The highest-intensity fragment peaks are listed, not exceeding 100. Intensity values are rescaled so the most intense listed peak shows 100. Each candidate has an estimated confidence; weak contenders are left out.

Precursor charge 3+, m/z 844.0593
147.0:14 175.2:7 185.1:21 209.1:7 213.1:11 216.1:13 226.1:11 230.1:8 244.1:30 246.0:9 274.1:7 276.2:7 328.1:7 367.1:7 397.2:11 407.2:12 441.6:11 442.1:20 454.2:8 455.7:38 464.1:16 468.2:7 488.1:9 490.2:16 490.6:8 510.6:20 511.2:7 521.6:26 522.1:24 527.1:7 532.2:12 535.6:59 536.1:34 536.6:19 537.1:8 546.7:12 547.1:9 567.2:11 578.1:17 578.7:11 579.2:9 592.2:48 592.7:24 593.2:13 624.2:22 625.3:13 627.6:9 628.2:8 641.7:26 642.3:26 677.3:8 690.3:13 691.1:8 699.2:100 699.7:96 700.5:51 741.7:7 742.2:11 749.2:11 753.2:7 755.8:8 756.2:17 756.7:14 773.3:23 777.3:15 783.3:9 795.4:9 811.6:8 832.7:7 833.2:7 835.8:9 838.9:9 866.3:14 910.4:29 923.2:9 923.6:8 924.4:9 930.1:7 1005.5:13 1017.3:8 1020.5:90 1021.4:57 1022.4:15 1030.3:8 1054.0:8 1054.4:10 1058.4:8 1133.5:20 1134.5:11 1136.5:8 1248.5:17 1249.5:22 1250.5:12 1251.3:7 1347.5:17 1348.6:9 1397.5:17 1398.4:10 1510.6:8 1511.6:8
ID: TC[+57.0215]RNPSGHC[+57.0215]LVDLPGLEGC[+57.0215]YPK (secure, 99%)
Mods: carbamidomethylation on C2, carbamidomethylation on C9 and carbamidomethylation on C19
Molecular formula: C106H168N32O34S3
Mass error: -0.1 ppm
Bond coverage: 16 of 21
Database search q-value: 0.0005
Observed mass: 2529.156 Da
Stretches of unproven order: T1-N4, P5-G7
Annotated peaks: {"147.0": "y1", "244.1": "y2", "407.2": "y3", "567.2": "y4", "624.2": "y5", "753.2": "y6", "866.3": "y7", "923.2": "y8", "1020.5": "y9", "511.2": "y9^2", "1133.5": "y10", "1248.5": "y11", "1347.5": "y12", "532.2": "b4", "773.3": "b7", "910.4": "b8", "455.7": "b8^2", "535.6": "b9^2", "592.2": "b10^2", "642.3": "b11^2", "1397.5": "b12", "699.2": "b12^2", "1510.6": "b13", "755.8": "b13^2", "832.7": "b15^2", "226.1": "y2-H2O", "690.3": "b12-H2O^2", "795.4": "b14-H2O^2 or b21^3", "1021.4": "y9 isotope", "1134.5": "y10 isotope", "1348.6": "y12 isotope", "1398.4": "b12 isotope", "1511.6": "b13 isotope"}

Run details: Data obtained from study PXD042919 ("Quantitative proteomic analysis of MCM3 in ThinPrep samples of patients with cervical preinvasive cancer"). Source species: Homo sapiens. Sample conditions: material: cervical cytology cells (ThinPrep liquid-based sample); method: Orbitrap Fusion Lumos, DDA. Proteolytic enzyme: trypsin. Fragment tolerance: 0.5 m/z.